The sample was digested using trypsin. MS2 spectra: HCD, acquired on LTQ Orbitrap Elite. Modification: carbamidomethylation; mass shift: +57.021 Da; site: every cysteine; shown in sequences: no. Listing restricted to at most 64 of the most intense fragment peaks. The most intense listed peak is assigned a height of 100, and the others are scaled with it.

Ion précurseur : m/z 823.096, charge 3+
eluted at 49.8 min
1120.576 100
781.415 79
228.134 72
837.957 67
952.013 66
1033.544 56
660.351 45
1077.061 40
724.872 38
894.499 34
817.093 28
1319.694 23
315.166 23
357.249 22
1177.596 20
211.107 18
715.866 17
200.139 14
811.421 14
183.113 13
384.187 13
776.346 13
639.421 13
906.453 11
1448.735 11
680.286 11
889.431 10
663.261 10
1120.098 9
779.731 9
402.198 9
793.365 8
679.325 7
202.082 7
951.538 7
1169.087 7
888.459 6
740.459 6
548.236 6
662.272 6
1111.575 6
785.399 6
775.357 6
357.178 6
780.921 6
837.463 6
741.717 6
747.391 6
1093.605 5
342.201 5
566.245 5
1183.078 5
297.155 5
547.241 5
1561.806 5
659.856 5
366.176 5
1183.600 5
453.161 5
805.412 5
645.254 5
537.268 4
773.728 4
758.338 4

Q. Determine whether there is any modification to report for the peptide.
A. Yes. The peptide carries the following: deamidation on Q12.

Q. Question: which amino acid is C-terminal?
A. Lysine (K).

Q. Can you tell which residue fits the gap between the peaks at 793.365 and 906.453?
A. The two peaks differ by 113.088; this matches leucine or isoleucine (L/I), residue mass 113.084.

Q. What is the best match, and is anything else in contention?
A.
#1 LNSSYDLLIEPQ[+0.9840]SHETPGKPLK (confidence 0.95)

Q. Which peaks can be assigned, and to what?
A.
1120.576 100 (y20^2+)
781.415 79 (y14^2+)
228.134 72 (b2)
837.957 67 (y15^2+)
952.013 66 (y17^2+)
1033.544 56 (y18^2+)
660.351 45 (y12^2+)
1077.061 40 (y19^2+)
724.872 38 (y13^2+)
894.499 34 (y16^2+)
817.093 28 (p-H2O^3+)
1319.694 23 (y12)
315.166 23 (b3)
357.249 22 (y3)
1177.596 20 (y21^2+)
211.107 18 (b2-NH3)
715.866 17 (y13-H2O^2+)
200.139 14 (a2)
811.421 14 (unassigned)
183.113 13 (unassigned)
384.187 13 (b4-H2O)
776.346 13 (b7-NH3)
639.421 13 (y6)
906.453 11 (b8)
1448.735 11 (y13)
680.286 11 (b6)
889.431 10 (b8-NH3)
663.261 10 (b6-NH3)
1120.098 9 (unassigned)
779.731 9 (unassigned)
402.198 9 (b4)
793.365 8 (b7)
679.325 7 (unassigned)
202.082 7 (int(NS))
951.538 7 (unassigned)
1169.087 7 (y21-NH3^2+)
888.459 6 (unassigned)
740.459 6 (y7)
548.236 6 (b5-NH3)
662.272 6 (b6-H2O)
1111.575 6 (y20-H2O^2+)
785.399 6 (y21^3+)
775.357 6 (b7-H2O)
357.178 6 (unassigned)
780.921 6 (unassigned)
837.463 6 (unassigned)
741.717 6 (unassigned)
747.391 6 (y20^3+)
1093.605 5 (y10)
342.201 5 (int(DLL))
566.245 5 (unassigned)
1183.078 5 (unassigned)
297.155 5 (b3-H2O)
547.241 5 (unassigned)
1561.806 5 (unassigned)
659.856 5 (unassigned)
366.176 5 (unassigned)
1183.600 5 (unassigned)
453.161 5 (int(SSYD))
805.412 5 (unassigned)
645.254 5 (unassigned)
537.268 4 (unassigned)
773.728 4 (unassigned)
758.338 4 (unassigned)